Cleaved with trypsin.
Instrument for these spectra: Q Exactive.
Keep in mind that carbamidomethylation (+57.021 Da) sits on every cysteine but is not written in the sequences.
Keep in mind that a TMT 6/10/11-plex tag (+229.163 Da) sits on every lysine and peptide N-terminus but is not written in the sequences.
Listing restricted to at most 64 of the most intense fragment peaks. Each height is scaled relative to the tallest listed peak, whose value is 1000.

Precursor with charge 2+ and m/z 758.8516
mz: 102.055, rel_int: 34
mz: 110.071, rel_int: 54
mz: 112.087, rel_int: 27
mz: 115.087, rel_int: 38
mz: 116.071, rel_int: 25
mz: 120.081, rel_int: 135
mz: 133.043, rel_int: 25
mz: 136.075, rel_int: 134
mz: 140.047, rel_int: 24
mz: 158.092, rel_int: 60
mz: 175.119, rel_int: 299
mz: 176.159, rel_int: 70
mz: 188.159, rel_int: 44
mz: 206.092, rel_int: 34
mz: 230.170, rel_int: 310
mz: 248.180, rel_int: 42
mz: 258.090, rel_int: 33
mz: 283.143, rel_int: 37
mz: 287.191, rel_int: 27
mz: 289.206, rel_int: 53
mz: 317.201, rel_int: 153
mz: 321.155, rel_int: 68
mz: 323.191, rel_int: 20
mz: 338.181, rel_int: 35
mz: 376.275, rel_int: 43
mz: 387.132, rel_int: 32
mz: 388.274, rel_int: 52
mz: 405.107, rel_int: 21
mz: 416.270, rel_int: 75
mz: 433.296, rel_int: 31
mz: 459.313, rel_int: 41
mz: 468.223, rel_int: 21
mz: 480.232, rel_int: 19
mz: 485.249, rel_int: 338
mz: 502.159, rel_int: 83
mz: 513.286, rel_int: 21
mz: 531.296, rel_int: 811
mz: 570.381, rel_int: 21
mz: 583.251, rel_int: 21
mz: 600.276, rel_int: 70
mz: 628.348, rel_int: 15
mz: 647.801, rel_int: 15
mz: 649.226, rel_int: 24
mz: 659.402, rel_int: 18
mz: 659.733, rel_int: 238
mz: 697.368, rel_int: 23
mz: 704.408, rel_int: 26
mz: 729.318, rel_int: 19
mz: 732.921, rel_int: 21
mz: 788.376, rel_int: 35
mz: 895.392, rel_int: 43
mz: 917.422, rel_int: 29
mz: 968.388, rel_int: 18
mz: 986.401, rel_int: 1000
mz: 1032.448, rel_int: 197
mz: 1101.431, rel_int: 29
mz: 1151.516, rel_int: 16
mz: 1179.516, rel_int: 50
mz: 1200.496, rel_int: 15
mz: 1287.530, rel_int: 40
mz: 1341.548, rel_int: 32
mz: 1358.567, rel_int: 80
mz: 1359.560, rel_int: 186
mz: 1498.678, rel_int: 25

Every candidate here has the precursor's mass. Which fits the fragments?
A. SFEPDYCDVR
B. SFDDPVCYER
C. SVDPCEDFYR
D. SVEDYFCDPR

Answer: C (SVDPCEDFYR). In terms of matched b and y ions, the counts are 3 for A, 3 for B, 16 for C and 5 for D.

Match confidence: 99%
Matched peaks:
102.055 → Imm-E
112.087 → Imm-R-NH3
120.081 → Imm-F
133.043 → Imm-C(cam)
136.075 → Imm-Y
158.092 → y1-NH3
175.119 → y1
230.170 → tag ion
258.090 → internal PC
289.206 → a1
317.201 → b1
321.155 → y2-NH3
338.181 → y2
387.132 → internal PCE
388.274 → a2
405.107 → internal CED
416.270 → b2
468.223 → y3-NH3
485.249 → y3
502.159 → internal DPCE
513.286 → b3-H2O
531.296 → b3
583.251 → y4-NH3
600.276 → y4
628.348 → b4
649.226 → internal PCEDF
729.318 → y5
788.376 → b5
917.422 → b6
968.388 → y7-H2O
986.401 → y7
1032.448 → b7
1101.431 → y8
1151.516 → a8
1179.516 → b8
1200.496 → y9